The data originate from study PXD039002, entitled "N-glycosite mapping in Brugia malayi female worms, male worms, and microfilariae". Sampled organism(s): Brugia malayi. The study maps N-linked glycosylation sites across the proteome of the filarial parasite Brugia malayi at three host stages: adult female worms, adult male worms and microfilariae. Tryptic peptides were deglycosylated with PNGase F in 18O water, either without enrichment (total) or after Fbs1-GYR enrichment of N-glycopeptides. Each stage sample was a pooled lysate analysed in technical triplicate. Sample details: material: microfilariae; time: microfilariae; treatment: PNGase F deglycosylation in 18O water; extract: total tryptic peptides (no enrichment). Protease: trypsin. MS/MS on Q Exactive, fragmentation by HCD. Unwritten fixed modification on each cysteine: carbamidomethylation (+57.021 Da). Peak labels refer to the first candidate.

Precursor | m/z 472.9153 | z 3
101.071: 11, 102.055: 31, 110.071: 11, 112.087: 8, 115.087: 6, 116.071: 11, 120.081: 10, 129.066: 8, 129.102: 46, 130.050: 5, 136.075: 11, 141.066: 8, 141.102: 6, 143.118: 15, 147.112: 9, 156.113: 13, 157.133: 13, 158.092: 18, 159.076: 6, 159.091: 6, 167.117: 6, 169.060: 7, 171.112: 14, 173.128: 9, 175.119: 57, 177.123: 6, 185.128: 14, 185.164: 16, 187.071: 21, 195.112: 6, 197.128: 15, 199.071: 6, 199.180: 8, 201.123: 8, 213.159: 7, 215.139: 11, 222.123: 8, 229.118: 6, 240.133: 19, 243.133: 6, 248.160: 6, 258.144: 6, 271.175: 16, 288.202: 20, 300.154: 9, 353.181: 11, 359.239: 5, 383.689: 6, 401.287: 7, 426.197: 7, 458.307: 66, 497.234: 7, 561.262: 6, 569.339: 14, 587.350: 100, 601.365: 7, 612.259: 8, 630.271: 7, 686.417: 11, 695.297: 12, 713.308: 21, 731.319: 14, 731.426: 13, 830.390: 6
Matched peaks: {"175.119": "y1 +R", "288.202": "y2 +L", "401.287": "y3 +L", "458.307": "y4 +G", "587.350": "y5 +E", "686.417": "y6 +V", "258.144": "b2 +EK", "630.271": "b6", "731.319": "b7 +T", "830.390": "b8 +V", "158.092": "y1-NH3", "271.175": "y2-NH3", "569.339": "y5-H2O", "240.133": "b2-H2O", "426.197": "b4-H2O", "497.234": "b5-H2O", "612.259": "b6-H2O", "713.308": "b7-H2O", "102.055": "a1", "143.118": "internal-GL-CO", "159.076": "internal-GE-CO", "169.060": "internal-GE-H2O", "171.112": "internal-GL", "173.128": "internal-TV-CO", "187.071": "internal-GE", "201.123": "internal-TV", "229.118": "internal-VE", "300.154": "internal-EGL", "112.087": "imm(R-NH3)"}
Leading candidate: EKGEADTVEGLLR
Confidence in the match: almost certain, 99%
Chemical formula: C59H101N17O23 | Precursor mass error: -1.1 ppm | Explained intensity: 61% | Bonds covered: 8 of 12 | Source protein: Adenosine 5'-monophosphoramidase HINT3 (bma-hint-3, A0A0I9N5X2) | Neutral mass: 1415.724 Da | Order not fixed by the main ion series: E1-K2, G3-D6